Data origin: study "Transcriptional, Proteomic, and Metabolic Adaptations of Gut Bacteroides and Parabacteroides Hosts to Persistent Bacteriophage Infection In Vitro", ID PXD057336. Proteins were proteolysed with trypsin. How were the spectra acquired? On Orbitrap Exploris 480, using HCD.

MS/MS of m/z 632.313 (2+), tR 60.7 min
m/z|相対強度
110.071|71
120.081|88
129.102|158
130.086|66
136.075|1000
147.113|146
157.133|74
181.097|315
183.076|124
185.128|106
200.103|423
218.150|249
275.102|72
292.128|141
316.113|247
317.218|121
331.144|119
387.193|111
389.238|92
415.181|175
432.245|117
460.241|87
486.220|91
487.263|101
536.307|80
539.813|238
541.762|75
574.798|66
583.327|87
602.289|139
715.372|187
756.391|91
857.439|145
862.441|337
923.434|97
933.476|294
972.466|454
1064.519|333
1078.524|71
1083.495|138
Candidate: AQMAFIDTNPR (0.99)
Modifications: none; Elemental formula: C54H86N16O17S; Theoretical neutral mass: 1262.6078 Da; Explained intensity: 30%; Cleavages seen: 6 of 10; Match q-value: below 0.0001; Observed mass: 1262.611 Da; Order taken from the database: A1-Q2, T8-R11
Fragment assignments: b2 at 200.103; y7 at 862.441; y9 at 1064.519; y8 at 933.476; y6 at 715.372; y5 at 602.289; b2-NH3 at 183.076; b3 at 331.144; y4 at 487.263; F immonium at 120.081
Probably co-isolated: YQDTGYFLEK, charge 2, m/z 632.29; its peaks: y1 at 147.113; b2 at 292.128; y3 at 389.238; y4 at 536.307; y6 at 756.391; y7 at 857.439; y8 at 972.466